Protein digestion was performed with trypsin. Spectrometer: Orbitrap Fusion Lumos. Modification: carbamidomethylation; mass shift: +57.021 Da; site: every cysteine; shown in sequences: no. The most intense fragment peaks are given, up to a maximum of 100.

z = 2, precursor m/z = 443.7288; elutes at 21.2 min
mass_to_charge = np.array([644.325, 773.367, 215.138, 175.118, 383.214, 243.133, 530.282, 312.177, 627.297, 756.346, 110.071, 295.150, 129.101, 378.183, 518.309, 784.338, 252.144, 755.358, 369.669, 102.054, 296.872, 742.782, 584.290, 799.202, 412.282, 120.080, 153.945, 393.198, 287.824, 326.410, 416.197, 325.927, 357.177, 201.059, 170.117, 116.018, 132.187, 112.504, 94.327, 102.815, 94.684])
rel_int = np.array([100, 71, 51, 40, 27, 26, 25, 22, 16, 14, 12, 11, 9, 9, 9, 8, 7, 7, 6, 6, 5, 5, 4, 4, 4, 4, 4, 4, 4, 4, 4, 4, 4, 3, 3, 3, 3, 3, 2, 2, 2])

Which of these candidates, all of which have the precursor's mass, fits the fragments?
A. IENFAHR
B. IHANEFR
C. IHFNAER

Option A: IENFAHR. Per candidate, the matched b and y ions number 8 for A, 2 for B and 2 for C.

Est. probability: 0.99
Annotated peaks: 102.054 -> immonium E, 110.071 -> immonium H, 120.080 -> immonium F, 175.118 -> y1, 215.138 -> a2, 243.133 -> b2, 295.150 -> y2-NH3, 312.177 -> y2, 357.177 -> b3, 378.183 -> y6-H2O++, 383.214 -> y3, 530.282 -> y4, 627.297 -> y5-NH3, 644.325 -> y5, 755.358 -> y6-H2O, 756.346 -> y6-NH3, 773.367 -> y6